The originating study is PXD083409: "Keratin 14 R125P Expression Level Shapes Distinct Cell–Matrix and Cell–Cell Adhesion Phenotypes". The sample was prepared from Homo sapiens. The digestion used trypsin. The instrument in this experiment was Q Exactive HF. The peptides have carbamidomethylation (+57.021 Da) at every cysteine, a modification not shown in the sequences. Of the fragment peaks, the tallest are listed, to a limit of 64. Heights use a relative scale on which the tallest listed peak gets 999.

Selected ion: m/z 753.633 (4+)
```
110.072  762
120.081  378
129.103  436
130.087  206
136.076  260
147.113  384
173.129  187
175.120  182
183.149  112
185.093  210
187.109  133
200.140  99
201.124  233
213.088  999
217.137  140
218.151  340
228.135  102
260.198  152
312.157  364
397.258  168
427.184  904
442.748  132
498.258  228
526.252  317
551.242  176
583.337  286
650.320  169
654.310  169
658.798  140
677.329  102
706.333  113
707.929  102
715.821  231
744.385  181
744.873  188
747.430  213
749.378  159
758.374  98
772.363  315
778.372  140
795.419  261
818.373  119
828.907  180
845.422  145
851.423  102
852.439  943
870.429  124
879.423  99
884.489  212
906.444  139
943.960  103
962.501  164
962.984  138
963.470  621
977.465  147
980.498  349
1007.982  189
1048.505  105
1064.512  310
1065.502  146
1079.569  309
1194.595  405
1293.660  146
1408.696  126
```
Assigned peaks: 110.072 (immonium H), 129.103 (y1-H2O), 130.087 (y1-NH3), 136.076 (immonium Y), 147.113 (y1), 200.140 (y2-H2O), 201.124 (y2-NH3), 218.151 (y2), 442.748 (y8++), 658.798 (b11++), 677.329 (b5), 715.821 (b12++), 747.430 (y7), 749.378 (precursor-NH3++++), 772.363 (b13++), 828.907 (b14++), 851.423 (b22+++), 870.429 (b15-H2O++), 879.423 (b15++), 884.489 (y8), 943.960 (b16++), 1007.982 (b17++), 1064.512 (b9)
Hits:
#1 RLDYESQTAHDNLLTEQIHSLSIEAK, probability 99%
Modified residues: none
Theoretical neutral mass: 3010.4996 Da
Intensity explained: 34%
Protein match: Golgin subfamily B member 1 (GOLGB1, Q14789)
Protein positions: 781-806
Measured neutral mass: 3010.503 Da
Order not fixed by the main ion series: R1-E5, S6-A9, H10-D11, S20-S22, I23-E24